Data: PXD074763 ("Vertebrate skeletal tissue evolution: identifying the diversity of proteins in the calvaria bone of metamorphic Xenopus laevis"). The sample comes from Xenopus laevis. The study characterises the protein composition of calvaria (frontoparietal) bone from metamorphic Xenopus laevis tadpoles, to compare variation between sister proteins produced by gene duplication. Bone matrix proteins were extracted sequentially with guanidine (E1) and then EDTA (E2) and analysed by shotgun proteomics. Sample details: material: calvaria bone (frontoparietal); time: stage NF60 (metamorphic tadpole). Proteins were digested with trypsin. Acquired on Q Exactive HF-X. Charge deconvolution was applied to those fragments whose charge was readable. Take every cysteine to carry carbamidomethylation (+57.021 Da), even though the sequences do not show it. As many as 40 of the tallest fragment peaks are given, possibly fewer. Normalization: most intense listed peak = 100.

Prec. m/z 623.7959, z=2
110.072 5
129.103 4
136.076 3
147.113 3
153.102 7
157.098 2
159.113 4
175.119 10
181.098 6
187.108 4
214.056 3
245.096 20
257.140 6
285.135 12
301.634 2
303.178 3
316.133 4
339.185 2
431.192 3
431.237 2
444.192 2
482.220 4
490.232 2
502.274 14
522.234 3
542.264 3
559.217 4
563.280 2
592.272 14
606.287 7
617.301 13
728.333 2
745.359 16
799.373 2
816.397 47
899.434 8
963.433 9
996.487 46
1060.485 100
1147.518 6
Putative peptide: VSPM(+15.99)AQDAQQR
Probability correct: 99%
Molecular formula: C49H83N17O19S; Mass error: +0.0 ppm; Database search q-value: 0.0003; Neutral mass: 1245.577 Da; Order not shown by the fragments: none
Fragment assignments:
110.072 5 unassigned
129.103 4 unassigned
136.076 3 unassigned
147.113 3 unassigned
153.102 7 unassigned
157.098 2 unassigned
159.113 4 a2
175.119 10 y1
181.098 6 unassigned
187.108 4 b2
214.056 3 unassigned
245.096 20 internal PM(+15.99)
257.140 6 unassigned
285.135 12 unassigned
301.634 2 unassigned
303.178 3 y2
316.133 4 internal PM(+15.99)A
339.185 2 unassigned
431.192 3 b4
431.237 2 y3
444.192 2 internal PM(+15.99)AQ
482.220 4 y8 2+
490.232 2 unassigned
502.274 14 y4
522.234 3 y9-NH3 2+
542.264 3 unassigned
559.217 4 internal PM(+15.99)AQD
563.280 2 unassigned
592.272 14 unassigned
606.287 7 unassigned
617.301 13 y5
728.333 2 y6-NH3
745.359 16 y6
799.373 2 y7-NH3
816.397 47 y7
899.434 8 y8-CH4SO
963.433 9 y8
996.487 46 y9-CH4SO
1060.485 100 y9
1147.518 6 y10